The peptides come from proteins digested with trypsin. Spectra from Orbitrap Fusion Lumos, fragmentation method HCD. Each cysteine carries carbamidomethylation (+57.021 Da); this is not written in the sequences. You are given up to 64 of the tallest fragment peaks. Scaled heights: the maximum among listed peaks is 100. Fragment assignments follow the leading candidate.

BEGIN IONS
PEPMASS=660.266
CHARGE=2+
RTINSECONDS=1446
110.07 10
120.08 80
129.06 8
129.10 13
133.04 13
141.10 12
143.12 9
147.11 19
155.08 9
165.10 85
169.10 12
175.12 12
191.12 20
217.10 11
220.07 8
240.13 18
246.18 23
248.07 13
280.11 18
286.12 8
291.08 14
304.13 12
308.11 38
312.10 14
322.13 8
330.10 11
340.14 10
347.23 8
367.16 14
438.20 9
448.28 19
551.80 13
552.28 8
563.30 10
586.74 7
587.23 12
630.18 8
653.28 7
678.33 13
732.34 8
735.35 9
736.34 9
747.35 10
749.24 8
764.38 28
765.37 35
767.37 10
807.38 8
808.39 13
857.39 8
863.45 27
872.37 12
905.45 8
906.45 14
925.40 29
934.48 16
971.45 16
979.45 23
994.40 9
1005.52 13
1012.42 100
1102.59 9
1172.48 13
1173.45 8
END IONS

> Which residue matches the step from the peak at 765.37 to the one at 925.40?
Between the peaks lies a gap of 160.03, matching cysteine (C) with carbamidomethylation, for which the residue mass is 160.03.

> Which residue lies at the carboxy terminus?
The residue is lysine (K).

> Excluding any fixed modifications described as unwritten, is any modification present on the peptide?
Modifications to report: none.

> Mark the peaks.
| m/z | ion |
|---|---|
| 147.11 | y1 +K |
| 246.18 | y2 +V |
| 347.23 | y3 +T |
| 448.28 | y4 +T |
| 563.30 | y5 +D |
| 678.33 | y6 +D |
| 765.37 | y7 +S |
| 925.40 | y8 +C |
| 1012.42 | y9 +S |
| 1172.48 | y10 +C |
| 586.74 | y10 2+ |
| 308.11 | b2 +FC |
| 129.10 | y1-H2O |
| 747.35 | y7-H2O |
| 994.40 | y9-H2O |
| 280.11 | a2 |
| 120.08 | immonium F |
| 133.04 | immonium C(cam) |

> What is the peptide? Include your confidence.
FCSCSDDTTVK
Certainty: confident, 99%
Probable co-eluting peptide: ESPAAVQTSSDVK, 2+, precursor 659.83. Ions: y7 764.38, y8 863.45, y9 934.48, y10 1005.52